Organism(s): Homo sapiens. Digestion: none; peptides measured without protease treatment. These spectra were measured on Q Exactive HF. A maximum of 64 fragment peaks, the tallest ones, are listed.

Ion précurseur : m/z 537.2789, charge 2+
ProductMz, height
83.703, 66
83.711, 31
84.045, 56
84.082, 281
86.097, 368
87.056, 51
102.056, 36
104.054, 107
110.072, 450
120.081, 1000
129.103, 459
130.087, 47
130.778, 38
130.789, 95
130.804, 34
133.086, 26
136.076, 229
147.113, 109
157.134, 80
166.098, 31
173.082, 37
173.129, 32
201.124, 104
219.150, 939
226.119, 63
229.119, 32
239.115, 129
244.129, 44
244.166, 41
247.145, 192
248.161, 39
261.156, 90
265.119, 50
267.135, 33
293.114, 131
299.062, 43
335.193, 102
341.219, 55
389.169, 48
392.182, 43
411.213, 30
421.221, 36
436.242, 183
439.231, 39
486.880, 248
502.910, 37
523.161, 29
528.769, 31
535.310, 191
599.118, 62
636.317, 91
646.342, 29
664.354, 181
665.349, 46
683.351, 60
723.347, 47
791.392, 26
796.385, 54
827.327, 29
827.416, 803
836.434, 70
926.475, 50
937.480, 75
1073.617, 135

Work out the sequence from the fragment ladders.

Precursor record: m/z 537.2789 | charge 2+ | neutral mass 1072.543 Da.

Start at 19.018 (water plus a proton) and follow the y series from the C-terminus:
y1 147.113: +128.095 = K
y2 248.161: +101.048 = T
y3 335.193: +87.032 = S
y4 436.242: +101.049 = T
y5 535.310: +99.068 = V
y6 664.354: +129.044 = E
y7 827.416: +163.062 = Y
The last y ion falls 246.13 short of MH+, which corresponds to a gap that may be F + V (this step gives no order)

The steps fix <246.13>YEVTSTK, where a mass stands for residues that they leave open.

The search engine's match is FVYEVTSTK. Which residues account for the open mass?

FV accounts for the 246.13 gap (calc. 246.137).
Calculated mass 1072.544 Da; observed 1072.543 Da.

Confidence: confident
Fragment assignments:
- 147.113: y1
- 248.161: y2
- 335.193: y3
- 436.242: y4
- 535.310: y5
- 664.354: y6
- 827.416: y7
- 247.145: b2
- 129.103: y1-H2O
- 130.087: y1-NH3
- 646.342: y6-H2O
- 219.150: a2
- 528.769: precursor-NH3^2
- 173.129: VT-CO internal
- 201.124: VT internal
- 229.119: EV internal
- 265.119: YE-CO internal
- 293.114: YE internal
- 392.182: VYE internal
- 84.045: Imm-E-H2O
- 84.082: Imm-K-NH3
- 102.056: Imm-E
- 120.081: Imm-F
- 136.076: Imm-Y